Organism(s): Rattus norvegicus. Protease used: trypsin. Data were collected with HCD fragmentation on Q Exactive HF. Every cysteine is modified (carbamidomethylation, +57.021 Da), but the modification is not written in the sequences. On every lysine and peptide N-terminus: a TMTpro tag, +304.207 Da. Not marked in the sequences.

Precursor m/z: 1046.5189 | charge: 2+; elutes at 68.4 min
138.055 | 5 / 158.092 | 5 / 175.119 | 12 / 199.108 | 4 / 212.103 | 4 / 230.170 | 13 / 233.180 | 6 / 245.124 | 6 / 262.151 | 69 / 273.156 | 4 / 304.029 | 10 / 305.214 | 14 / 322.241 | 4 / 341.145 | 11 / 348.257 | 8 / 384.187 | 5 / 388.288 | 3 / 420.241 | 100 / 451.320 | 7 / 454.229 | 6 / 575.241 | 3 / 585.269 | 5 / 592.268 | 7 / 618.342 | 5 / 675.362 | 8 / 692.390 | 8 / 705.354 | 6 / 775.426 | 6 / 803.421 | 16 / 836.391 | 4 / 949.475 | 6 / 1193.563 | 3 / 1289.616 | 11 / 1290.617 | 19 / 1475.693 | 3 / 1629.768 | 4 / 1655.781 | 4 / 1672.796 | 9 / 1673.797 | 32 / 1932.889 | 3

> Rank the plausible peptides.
{"DPTGQPGGELMLGGTDSR": "99%"}

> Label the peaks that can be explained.
ion	m/z
y1-NH3	158.092
y1	175.119
int. PT	199.108
int. PGG	212.103
y2-NH3	245.124
y2	262.151
tag ion	305.214
int. PGGE	341.145
int. PTGQ	384.187
b1	420.241
int. PGGEL	454.229
y6-NH3	575.241
int. PGGELM	585.269
y6	592.268
b3	618.342
b4	675.362
y7	705.354
a5	775.426
b5	803.421
y8	836.391
y9	949.475
y13	1289.616
y17-NH3	1655.781
y17	1672.796

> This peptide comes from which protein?
Cathepsin D (Ctsd, P24268), residues 231 to 248.

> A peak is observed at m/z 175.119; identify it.
m/z 175.119 is assigned as y1, that is, the last residue (R), charge 1+.